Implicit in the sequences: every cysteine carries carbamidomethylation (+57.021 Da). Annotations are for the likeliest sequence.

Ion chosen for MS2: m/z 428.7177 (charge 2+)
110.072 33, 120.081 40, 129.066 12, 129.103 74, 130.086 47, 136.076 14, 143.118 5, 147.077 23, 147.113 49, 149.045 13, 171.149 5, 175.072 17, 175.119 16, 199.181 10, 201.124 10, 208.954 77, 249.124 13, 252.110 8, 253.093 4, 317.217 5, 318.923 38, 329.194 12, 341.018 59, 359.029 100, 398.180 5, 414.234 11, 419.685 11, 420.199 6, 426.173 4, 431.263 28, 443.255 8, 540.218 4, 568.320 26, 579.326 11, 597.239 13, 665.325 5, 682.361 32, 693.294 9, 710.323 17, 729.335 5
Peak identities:
129.103  y(1)-H2O
147.113  y(1)
130.086  y(1)-NH3
110.072  immonium H
682.361  y(6)
431.263  y(4)
568.320  y(5)
147.077  a(2)
710.323  b(7)
175.072  b(2)
597.239  b(6)
414.234  y(4)-NH3
693.294  b(7)-NH3
420.199  precursor-NH3^2+
317.217  y(3)
398.180  a(4)
540.218  b(5)
426.173  b(4)
Assignment: SSNHNGLK
Reliability: firm
Modified residues: none | Elemental formula: C34H57N13O13 | Matched intensity: 46% | Organism: Homo sapiens | Measured neutral mass: 855.421 Da | Order not fixed by the main ion series: none

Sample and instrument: Sample source (organism): Homo sapiens. These are HCD spectra.